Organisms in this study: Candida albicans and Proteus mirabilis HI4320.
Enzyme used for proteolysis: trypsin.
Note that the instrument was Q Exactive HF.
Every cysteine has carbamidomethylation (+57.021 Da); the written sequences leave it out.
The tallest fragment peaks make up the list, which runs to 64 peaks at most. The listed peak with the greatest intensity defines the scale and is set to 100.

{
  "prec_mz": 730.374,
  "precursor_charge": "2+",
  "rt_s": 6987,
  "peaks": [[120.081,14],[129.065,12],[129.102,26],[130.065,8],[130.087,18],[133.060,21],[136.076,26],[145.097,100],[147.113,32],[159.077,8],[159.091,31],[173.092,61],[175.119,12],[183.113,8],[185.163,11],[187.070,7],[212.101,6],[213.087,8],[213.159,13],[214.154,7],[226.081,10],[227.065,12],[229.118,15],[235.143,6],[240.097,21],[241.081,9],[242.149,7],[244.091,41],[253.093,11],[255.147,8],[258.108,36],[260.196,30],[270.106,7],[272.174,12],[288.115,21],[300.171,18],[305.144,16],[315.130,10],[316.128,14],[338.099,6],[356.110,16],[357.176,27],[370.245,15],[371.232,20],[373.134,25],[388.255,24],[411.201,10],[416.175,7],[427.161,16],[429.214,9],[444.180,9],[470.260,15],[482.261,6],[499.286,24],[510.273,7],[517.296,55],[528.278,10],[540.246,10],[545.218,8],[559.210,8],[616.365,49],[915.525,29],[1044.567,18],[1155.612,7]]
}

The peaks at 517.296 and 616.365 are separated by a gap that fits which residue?
Delta = 99.069; match: valine (V) (residue mass 99.068).

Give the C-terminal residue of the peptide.
K (lysine).

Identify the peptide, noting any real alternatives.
{"TADQEWLVEQLK": "near certain, 99%"}

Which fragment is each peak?
147.113 (y1) | 260.196 (y2) | 388.255 (y3) | 517.296 (y4) | 616.365 (y5) | 915.525 (y7) | 1044.567 (y8) | 173.092 (b2) | 288.115 (b3) | 416.175 (b4) | 545.218 (b5) | 129.102 (y1-H2O) | 130.087 (y1-NH3) | 370.245 (y3-H2O) | 371.232 (y3-NH3) | 499.286 (y4-H2O) | 270.106 (b3-H2O) | 145.097 (a2) | 159.077 (internal-AD-CO) | 185.163 (internal-LV-CO) | 187.070 (internal-AD) | 213.159 (internal-LV) | 214.154 (internal-QL-CO) | 229.118 (internal-VE) | 240.097 (internal-QE-H2O) | 242.149 (internal-QL) | 244.091 (internal-DQ) | 258.108 (internal-QE) | 272.174 (internal-WL-CO) | 300.171 (internal-WL) | 315.130 (internal-ADQ) | 316.128 (internal-EW) | 357.176 (internal-VEQ) | 373.134 (internal-DQE) | 411.201 (internal-EWL-H2O) | 429.214 (internal-EWL) | 470.260 (internal-LVEQ) | 528.278 (internal-EWLV) | 559.210 (internal-DQEW) | 159.091 (immonium W)

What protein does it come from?
DNA-binding protein (PMI0154, B4EU92, Proteus mirabilis), residues 5 to 16.